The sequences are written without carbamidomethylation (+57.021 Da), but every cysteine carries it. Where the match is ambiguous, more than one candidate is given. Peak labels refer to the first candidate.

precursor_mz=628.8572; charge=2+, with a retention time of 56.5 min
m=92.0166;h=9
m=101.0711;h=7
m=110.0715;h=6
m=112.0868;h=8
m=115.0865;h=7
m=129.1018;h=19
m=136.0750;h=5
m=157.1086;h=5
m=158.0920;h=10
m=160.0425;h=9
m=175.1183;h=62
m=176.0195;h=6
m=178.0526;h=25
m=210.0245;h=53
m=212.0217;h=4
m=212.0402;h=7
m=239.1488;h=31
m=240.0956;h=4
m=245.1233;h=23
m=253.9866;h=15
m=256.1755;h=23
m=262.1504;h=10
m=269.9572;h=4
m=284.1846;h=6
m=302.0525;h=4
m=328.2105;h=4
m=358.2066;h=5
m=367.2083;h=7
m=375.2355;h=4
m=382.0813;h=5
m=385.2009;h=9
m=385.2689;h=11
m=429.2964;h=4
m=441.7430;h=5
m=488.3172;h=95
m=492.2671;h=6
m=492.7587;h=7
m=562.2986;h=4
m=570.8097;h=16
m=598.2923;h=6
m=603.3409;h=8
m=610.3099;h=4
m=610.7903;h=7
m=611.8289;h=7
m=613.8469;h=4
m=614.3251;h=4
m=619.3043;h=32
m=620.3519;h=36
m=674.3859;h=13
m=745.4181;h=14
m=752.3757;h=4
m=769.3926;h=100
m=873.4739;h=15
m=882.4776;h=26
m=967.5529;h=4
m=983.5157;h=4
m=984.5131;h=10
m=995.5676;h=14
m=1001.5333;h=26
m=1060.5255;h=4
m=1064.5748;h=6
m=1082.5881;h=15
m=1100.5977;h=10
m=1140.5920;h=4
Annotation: 175.1183 -> y1 +R | 262.1504 -> y2 +S | 375.2355 -> y3 +I | 488.3172 -> y4 +L | 603.3409 -> y5 +D | 674.3859 -> y6 +A | 745.4181 -> y7 +A | 873.4739 -> y8 +Q | 1001.5333 -> y9 +Q | 256.1755 -> b2 +VR | 769.3926 -> b7 | 385.2009 -> b7^2 | 882.4776 -> b8 +L | 441.7430 -> b8^2 | 995.5676 -> b9 +I | 1082.5881 -> b10 +S | 157.1086 -> y1-18 | 158.0920 -> y1-17 | 245.1233 -> y2-17 | 358.2066 -> y3-17 | 983.5157 -> y9-18 | 984.5131 -> y9-17 | 492.2671 -> y9-18^2 | 492.7587 -> y9-17^2 | 1140.5920 -> y10-17 | 570.8097 -> y10-17^2 | 239.1488 -> b2-17 | 367.2083 -> b3-17 | 752.3757 -> b7-17 | 1064.5748 -> b10-18 | 101.0711 -> Q immonium | 112.0868 -> R-17 immonium
Sequence: VRQQAADLISR (confident, 99%)
PTMs: none
Formula: C52H93N19O17
Mass error: +0.1 ppm
Share of listed intensity explained: 64%
Backbone bonds with an ion: 9 of 10
Order not fixed by the main ion series: V1-R2

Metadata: Species in the dataset: Homo sapiens and Mus musculus. Cleavage enzyme: trypsin. Mass spectrometer used: Q Exactive.